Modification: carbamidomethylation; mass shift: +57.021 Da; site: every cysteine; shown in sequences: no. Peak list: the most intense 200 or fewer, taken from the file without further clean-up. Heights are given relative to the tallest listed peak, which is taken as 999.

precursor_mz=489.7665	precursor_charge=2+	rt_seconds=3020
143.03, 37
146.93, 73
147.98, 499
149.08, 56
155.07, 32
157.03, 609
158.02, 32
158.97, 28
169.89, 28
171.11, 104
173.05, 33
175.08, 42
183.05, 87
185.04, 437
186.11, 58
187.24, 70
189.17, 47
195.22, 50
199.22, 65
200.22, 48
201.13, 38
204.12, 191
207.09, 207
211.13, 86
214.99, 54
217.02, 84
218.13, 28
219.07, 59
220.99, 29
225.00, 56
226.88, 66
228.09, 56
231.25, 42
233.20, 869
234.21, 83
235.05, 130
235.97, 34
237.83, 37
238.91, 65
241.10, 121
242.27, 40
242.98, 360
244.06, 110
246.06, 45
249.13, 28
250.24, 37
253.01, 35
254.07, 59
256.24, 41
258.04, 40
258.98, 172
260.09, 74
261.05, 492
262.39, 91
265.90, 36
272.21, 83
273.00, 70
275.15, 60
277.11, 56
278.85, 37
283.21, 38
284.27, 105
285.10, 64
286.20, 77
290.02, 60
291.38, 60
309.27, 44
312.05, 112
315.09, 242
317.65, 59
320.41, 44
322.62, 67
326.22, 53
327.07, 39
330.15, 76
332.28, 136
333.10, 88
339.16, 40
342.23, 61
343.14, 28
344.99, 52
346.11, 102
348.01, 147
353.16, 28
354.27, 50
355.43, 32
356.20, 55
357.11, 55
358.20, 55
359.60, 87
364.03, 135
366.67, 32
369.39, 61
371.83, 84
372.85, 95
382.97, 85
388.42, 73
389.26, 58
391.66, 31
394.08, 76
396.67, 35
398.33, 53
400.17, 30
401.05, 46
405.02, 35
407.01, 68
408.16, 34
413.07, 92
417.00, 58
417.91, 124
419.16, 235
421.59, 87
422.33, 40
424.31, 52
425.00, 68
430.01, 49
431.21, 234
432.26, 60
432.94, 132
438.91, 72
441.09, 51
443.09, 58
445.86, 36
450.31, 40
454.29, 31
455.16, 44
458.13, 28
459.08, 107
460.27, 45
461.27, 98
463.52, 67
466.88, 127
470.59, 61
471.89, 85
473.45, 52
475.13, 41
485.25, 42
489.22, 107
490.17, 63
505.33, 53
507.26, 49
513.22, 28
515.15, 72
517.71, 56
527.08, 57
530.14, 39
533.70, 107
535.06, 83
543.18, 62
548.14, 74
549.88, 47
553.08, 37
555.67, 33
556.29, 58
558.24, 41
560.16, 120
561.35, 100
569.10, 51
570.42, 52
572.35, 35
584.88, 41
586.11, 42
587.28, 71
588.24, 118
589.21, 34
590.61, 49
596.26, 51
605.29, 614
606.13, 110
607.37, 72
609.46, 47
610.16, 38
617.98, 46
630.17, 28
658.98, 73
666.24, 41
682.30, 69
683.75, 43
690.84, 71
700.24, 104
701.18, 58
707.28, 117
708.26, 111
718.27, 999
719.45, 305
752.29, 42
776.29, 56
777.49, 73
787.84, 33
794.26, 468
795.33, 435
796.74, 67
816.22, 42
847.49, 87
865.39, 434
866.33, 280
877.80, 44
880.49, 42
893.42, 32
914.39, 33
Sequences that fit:
  LFLGEAGSGK (prob. 99%)
Modified residues: none | Mass error: +0.3 ppm | Explained intensity: 29% | Cleavages seen: 7 of 9 | Protein match: Uncharacterized protein (HMPREF0389_00486, D6GSC9) | Location: 4-13 | Organism: Filifactor alocis
Assignments: 204.12 = y2 | 348.01 = y4 | 419.16 = y5 | 605.29 = y7 | 718.27 = y8 | 359.60 = y8++ | 865.39 = y9 | 261.05 = b2 | 431.21 = b4 | 560.16 = b5 | 588.24 = y7-NH3 | 356.20 = b3-H2O | 233.20 = a2 | 346.11 = a3 | 432.26 = b4 isotope | 589.21 = y7-NH3 isotope | 606.13 = y7 isotope | 719.45 = y8 isotope | 866.33 = y9 isotope

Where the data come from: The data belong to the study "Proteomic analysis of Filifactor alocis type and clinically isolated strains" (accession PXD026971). The biological material was derived from Filifactor alocis. Experimental condition: material: cells; medium: fastidious anaerobe agar; time: 3 days; extract: tryptic digest (PreOmics iST). Cleavage enzyme: trypsin. Mass spectrometer Orbitrap Fusion, fragmentation HCD. MS2 resolution: low (0.5 m/z tolerance).